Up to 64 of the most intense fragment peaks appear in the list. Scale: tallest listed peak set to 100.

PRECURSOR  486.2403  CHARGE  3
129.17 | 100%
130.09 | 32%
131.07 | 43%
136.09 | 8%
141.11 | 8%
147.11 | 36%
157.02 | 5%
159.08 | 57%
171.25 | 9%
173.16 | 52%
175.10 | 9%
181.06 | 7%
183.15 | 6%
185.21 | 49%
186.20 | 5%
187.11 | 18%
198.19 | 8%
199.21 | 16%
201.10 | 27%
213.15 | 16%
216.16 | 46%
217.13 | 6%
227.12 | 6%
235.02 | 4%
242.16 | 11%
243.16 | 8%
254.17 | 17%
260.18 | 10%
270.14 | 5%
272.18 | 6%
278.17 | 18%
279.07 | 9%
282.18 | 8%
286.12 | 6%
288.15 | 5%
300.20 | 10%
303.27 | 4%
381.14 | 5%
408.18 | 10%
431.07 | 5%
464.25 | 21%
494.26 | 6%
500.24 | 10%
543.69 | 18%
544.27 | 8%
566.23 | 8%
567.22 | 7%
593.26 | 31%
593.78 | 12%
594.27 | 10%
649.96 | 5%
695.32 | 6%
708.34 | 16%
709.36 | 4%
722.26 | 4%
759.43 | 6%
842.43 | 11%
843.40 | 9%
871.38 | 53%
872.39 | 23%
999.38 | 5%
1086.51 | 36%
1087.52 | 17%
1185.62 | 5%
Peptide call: ASLVSKYDEWMK
Confidence: 99%
PTMs: none; Elemental formula: C66H101N15O20S; Calculated monoisotopic mass: 1455.7068 Da; Precursor mass error: -5.3 ppm; Share of listed intensity explained: 48%; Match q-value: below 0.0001; Species: Prymnesium parvum; Observed mass: 1455.699 Da
Peak identities: y1-H2O (129.17) | a2 (131.07) | Y immonium (136.09) | b2-H2O (141.11) | y1 (147.11) | b3-H2O (254.17) | y2-H2O (260.18) | b3 (272.18) | y2 (278.17) | y3 (464.25) | y7^2 (500.24) | y8^2 (543.69) | y4 (593.26) | y9^2 (593.78) | y10^2 (649.96) | y5 (708.34) | y5 isotope (709.36) | y6 (871.38) | y6 isotope (872.39) | y7 (999.38) | y8 (1086.51) | y8 isotope (1087.52) | y9 (1185.62)

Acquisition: Species: Prymnesium parvum. Sample details: strain: 12B1; material: lyophilized cell pellet; extract: tryptic peptides (urea/SDS lysate). Digestion was done with trypsin. Precursors were fragmented using HCD; instrument: Orbitrap Fusion. The fragment scans are low resolution (about ±0.5 m/z).